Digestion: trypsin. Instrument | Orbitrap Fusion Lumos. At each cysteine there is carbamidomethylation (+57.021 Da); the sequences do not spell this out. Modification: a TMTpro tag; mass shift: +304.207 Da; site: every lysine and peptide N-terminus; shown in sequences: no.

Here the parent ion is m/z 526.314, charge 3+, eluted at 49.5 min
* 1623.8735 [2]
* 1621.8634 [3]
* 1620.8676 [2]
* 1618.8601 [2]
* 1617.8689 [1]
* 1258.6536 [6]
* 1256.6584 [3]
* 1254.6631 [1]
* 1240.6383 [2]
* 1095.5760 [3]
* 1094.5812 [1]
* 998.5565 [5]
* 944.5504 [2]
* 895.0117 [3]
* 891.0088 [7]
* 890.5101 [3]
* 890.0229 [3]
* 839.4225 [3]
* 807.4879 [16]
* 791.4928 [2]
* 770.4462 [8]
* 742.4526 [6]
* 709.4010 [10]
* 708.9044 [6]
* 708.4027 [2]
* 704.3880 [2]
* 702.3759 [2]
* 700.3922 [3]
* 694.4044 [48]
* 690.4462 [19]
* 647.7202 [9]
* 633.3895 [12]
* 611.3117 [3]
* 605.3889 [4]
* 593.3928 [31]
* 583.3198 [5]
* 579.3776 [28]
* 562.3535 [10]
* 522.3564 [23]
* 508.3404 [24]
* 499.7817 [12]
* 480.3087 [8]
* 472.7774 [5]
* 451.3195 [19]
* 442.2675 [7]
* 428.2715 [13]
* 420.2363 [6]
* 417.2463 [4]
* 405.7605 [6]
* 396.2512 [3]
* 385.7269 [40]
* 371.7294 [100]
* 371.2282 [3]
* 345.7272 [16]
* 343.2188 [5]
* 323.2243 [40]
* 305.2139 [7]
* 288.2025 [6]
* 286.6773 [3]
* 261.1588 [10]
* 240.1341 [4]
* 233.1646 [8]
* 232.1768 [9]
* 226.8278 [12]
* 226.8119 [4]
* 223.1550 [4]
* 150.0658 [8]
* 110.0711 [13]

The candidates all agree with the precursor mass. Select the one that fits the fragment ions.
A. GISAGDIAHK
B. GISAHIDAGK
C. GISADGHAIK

Choice B, GISAHIDAGK.

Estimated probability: 0.99
Ion assignments: {"y1": 451.3195, "y2": 508.3404, "y3": 579.3776, "y4": 694.4044, "y5": 807.4879, "y6": 944.5504, "y6²⁺": 472.7774, "b3": 562.3535, "b4": 633.3895, "b5": 770.4462, "b5²⁺": 385.7269, "b6²⁺": 442.2675, "b7": 998.5565, "b7²⁺": 499.7817, "a4": 605.3889, "a5": 742.4526, "imm(H)": 110.0711, "cleaved tag": 305.2139}